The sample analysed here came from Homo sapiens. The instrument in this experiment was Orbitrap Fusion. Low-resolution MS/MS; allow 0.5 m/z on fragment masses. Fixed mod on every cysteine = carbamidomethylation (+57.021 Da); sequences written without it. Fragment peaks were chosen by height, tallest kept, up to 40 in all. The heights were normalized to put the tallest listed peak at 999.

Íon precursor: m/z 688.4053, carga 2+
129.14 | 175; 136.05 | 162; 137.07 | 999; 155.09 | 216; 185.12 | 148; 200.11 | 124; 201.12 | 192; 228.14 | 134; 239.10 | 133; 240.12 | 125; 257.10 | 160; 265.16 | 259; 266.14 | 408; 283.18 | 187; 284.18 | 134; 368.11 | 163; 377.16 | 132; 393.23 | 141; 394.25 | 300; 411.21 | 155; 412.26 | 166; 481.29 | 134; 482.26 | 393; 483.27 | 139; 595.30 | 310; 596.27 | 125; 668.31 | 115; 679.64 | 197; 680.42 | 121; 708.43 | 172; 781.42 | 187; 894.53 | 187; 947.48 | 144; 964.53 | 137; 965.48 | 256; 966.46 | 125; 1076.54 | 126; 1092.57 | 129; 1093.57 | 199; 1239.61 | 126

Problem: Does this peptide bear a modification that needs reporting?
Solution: Yes, the peptide bears a heavy SILAC label on K1 and a heavy SILAC label on K11.

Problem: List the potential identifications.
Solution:
1. K[+8.0142]FQQQILAQQK[+8.0142] 0.99

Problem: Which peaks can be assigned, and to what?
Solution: y1-H2O at 137.07, b2-H2O at 266.14, y4 at 482.26, y5 at 595.30, b3-H2O at 394.25, y2-H2O at 265.16, b8 at 965.48, y1 at 155.09, b9 at 1093.57, p-H2O 2+ at 679.64, b6 at 781.42, y2 at 283.18, b7 at 894.53, y6 at 708.43, b3 at 412.26, y3 at 411.21, y8-NH3 or b8-H2O at 947.48, y3-H2O at 393.23, y4 isotope at 483.27, y8 at 964.53, b2 at 284.18, y9 at 1092.57, y10 at 1239.61, b9-NH3 at 1076.54, b8 isotope at 966.46, y5 isotope at 596.27, b5 at 668.31

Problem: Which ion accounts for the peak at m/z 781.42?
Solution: The ion b6 accounts for m/z 781.42: the first 6 residues (KFQQQI), charge 1+.

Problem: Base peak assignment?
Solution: The ion observed at m/z 137.07 is y1-H2O. It represents the last residue (K), charge 1+ after loss of water.